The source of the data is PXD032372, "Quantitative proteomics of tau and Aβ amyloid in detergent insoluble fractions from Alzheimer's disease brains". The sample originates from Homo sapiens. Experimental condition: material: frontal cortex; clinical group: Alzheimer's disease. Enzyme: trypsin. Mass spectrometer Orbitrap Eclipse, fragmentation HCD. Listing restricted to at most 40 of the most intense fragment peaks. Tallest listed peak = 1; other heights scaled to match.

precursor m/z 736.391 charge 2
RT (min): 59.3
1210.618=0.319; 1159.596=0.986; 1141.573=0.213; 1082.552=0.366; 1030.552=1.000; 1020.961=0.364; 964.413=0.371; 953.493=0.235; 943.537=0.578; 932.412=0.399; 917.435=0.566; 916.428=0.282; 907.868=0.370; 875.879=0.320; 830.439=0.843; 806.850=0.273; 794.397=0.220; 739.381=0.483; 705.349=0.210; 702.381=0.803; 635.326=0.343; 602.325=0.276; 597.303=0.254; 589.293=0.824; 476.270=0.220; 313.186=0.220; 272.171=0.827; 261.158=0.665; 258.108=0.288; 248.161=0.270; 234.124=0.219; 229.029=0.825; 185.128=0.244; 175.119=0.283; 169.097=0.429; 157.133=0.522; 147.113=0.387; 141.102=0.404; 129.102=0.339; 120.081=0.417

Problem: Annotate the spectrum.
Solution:
mz,ion
1030.552,y9
1159.596,y10
830.439,y7
272.171,y2
589.293,y5
702.381,y6
157.133,a2
635.326,y11-H2O 2+
258.108,internal-QE
175.119,y1
185.128,b2
953.493,b9-NH3
313.186,b3

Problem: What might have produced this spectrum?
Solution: ALQESLQLSTEPR - confident

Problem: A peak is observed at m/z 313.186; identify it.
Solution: The peak at m/z 313.186 is b3: the first 3 residues (ALQ), charge 1+.

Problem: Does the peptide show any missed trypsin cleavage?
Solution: Zero.

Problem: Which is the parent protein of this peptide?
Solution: Ankyrin repeat domain-containing protein 13D (ANKRD13D, Q6ZTN6), residues 536 to 548.

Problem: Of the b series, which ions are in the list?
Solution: b2 and b3.